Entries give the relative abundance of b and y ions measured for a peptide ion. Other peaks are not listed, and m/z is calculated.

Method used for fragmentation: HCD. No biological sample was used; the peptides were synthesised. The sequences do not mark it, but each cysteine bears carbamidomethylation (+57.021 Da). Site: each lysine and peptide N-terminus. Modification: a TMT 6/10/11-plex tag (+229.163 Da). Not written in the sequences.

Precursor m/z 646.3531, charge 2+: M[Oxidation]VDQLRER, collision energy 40
175.119   100 (y1), 304.162   20 (y2), 351.206   11 (y5^2), 377.206   7 (b1), 458.254   4 (y7^2), 494.776   7 (b6^2), 559.297   4 (b7^2), 591.301   11 (b3), 701.405   39 (y5), 816.432   7 (y6)
915.501   22 (y7)

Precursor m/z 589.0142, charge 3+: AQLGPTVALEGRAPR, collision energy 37
175.119   27 (y1), 272.172   20 (y2), 278.669   60 (y5^2), 301.207   20 (b1), 343.209   13 (y3), 399.733   13 (y7^2), 429.266   60 (b2), 435.251   7 (y8^2), 484.785   13 (y9^2), 542.350   33 (b3)
556.331   20 (y5), 583.836   13 (y11^2), 599.371   100 (b4), 612.346   40 (y12^2), 668.888   20 (y13^2), 685.374   13 (y6), 711.917   13 (b12^2), 732.918   27 (y14^2), 795.962   20 (b14^2), 797.472   47 (b6)
798.458   27 (y7), 869.495   20 (y8), 896.540   20 (b7), 967.577   20 (b8), 968.564   13 (y9), 1166.664   7 (y11), 1209.704   7 (b10), 1223.686   7 (y12)

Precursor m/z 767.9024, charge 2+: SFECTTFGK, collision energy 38
317.202   87 (b1), 376.276   45 (y1), 433.297   100 (y2), 464.271   45 (b2), 580.366   63 (y3), 593.313   75 (b3), 681.413   47 (y4), 753.344   38 (b4), 782.461   31 (y5), 854.392   28 (b5)
942.492   37 (y6), 955.439   30 (b6), 1071.534   17 (y7), 1102.508   15 (b7), 1159.529   11 (b8), 1218.603   16 (y8)

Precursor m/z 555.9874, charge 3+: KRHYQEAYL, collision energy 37
132.102   17 (y1), 295.165   14 (y2), 372.268   3 (b2^2), 440.798   2 (b3^2), 522.329   4 (b4^2), 586.359   12 (b5^2), 650.880   100 (b6^2), 686.398   62 (b7^2), 767.930   12 (b8^2)

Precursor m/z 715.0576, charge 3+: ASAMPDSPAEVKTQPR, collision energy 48
175.119   17 (y1), 272.172   22 (y2), 301.207   33 (b1), 388.239   60 (b2), 400.230   6 (y3), 459.276   100 (b3), 479.306   4 (y6^2), 501.278   10 (y4), 543.827   1 (y7^2), 590.317   61 (b4)
627.872   5 (y9^2), 671.388   8 (y10^2), 777.428   2 (y12^2), 802.397   21 (b6), 858.536   4 (y5), 889.429   7 (b7), 957.604   4 (y6), 1086.647   4 (y7), 1157.684   2 (y8), 1254.737   5 (y9)
1285.630   1 (b11), 1341.769   5 (y10), 1456.796   2 (y11), 1553.849   2 (y12)

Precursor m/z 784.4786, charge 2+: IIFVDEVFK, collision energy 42
343.254   100 (b1), 376.276   39 (y1), 456.338   51 (b2), 523.344   32 (y2), 603.407   28 (b3), 622.413   11 (y3), 702.475   7 (b4), 751.455   12 (y4), 817.502   17 (b5), 866.482   9 (y5)
946.545   11 (b6), 965.551   4 (y6), 1045.613   4 (b7), 1112.619   5 (y7), 1192.682   1 (b8), 1225.703   4 (y8)